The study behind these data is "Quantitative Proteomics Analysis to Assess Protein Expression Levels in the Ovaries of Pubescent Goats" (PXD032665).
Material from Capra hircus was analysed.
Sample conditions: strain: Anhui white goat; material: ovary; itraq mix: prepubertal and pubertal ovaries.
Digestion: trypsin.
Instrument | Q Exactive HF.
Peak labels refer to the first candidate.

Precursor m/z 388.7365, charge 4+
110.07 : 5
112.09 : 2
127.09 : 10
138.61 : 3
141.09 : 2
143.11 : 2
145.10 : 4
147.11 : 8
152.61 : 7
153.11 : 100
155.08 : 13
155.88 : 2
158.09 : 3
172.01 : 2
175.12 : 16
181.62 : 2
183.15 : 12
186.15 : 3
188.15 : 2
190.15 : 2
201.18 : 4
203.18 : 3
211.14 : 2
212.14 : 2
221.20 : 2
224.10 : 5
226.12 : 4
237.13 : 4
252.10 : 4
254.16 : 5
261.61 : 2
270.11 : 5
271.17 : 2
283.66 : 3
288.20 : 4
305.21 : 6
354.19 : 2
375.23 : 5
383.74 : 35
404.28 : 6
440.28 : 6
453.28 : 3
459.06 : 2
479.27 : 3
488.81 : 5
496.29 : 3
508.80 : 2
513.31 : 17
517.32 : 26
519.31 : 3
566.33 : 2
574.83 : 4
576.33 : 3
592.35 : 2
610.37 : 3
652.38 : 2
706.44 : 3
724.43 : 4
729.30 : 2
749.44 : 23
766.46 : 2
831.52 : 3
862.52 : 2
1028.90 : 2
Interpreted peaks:
175.12: y1
288.20: y2
513.31: y4
383.74: y6^2+
440.28: y7^2+
488.81: y8^2+
517.32: y9^2+
574.83: y10^2+
404.28: b1
519.31: b2
576.33: b3
158.09: y1-NH3
271.17: y2-NH3
496.29: y4-NH3
652.38: y5-NH3
749.44: y6-NH3
375.23: y6-NH3^2+
862.52: y7-NH3
508.80: y9-NH3^2+
270.11: int. DGP
479.27: int. PRPQ
592.35: int. PRPQL
112.09: imm R-NH3
Proposed peptide: [iTRAQ8plex]-VDGPLPRPQLR
Assignment confidence: confident, 99%
Modifications: an iTRAQ 8-plex tag on the N-terminus; Formula: C62[13C]7H118N21[15N]O18; Monoisotopic mass: 1550.9200 Da; Precursor mass error: -2.0 ppm; Backbone bonds with an ion: 8 of 10; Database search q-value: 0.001; Observed mass: 1550.917 Da